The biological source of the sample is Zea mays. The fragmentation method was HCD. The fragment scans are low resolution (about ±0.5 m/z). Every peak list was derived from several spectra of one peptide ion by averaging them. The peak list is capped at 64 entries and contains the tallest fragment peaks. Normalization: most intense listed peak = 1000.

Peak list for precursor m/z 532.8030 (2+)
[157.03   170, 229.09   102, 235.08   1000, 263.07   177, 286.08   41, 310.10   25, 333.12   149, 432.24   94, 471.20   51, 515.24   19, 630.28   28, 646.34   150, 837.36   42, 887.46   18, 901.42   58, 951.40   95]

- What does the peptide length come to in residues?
  Length: 10 residues.

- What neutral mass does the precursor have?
  1063.591 Da, which is the difference m/z − 1.00728 multiplied by 2.

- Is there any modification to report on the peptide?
  No modifications to list.

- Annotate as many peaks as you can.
  y3 (333.12), y4 (432.24), y6 (646.34), b2 (263.07), a2 (235.08)

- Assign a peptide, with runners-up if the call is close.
  YVGVVDVVSK
Confidence: near certain, 99%
Competing matches: none in contention

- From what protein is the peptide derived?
  Bifunctional aspartokinase/homoserine dehydrogenase 1, chloroplastic (AKHSDH1, P49079), residues 843 to 852.

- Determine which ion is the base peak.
  At m/z 235.08 the ion is a2, which denotes the first 2 residues (YV), charge 1+, minus CO.